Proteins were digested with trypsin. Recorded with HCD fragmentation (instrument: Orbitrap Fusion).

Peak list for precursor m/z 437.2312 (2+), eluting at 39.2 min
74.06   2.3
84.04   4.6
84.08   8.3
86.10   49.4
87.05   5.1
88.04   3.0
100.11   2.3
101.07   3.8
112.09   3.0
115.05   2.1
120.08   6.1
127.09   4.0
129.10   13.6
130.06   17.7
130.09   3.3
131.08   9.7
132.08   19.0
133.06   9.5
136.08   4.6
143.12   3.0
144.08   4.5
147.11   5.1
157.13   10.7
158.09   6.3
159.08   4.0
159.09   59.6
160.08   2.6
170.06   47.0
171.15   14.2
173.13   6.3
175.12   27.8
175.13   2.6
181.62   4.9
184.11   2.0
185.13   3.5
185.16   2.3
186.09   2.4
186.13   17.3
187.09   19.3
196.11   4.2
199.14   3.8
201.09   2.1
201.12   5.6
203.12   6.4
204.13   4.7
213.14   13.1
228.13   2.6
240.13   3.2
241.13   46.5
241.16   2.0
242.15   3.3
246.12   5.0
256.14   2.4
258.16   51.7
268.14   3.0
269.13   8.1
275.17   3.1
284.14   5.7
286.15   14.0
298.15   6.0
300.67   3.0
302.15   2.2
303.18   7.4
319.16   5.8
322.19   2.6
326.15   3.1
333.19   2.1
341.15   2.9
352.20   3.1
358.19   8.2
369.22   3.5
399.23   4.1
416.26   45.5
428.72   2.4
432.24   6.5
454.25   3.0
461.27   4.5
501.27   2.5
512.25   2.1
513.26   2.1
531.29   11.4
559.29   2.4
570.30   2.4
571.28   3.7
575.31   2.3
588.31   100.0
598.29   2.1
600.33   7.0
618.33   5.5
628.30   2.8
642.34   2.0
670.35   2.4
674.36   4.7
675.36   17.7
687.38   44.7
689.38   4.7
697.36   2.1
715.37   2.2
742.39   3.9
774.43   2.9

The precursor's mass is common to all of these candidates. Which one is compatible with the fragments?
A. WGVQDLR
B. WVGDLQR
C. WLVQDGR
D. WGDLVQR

Candidate B, WVGDLQR.

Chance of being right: 0.99
What each peak is:
- y1 +R, 175.12
- y2 +Q, 303.18
- y3 +L, 416.26
- y4 +D, 531.29
- y5 +G, 588.31
- y6 +V, 687.38
- b5, 571.28
- y1-NH3, 158.09
- y3-NH3, 399.23
- y5-H2O, 570.30
- y6-NH3, 670.35
- a2, 258.16
- prec-NH3++, 428.72
- internal-LQ, 242.15
- immonium Q-NH3, 84.04
- immonium L/I, 86.10
- immonium D, 88.04
- immonium Q, 101.07
- immonium R-NH3, 112.09
- immonium W, 159.09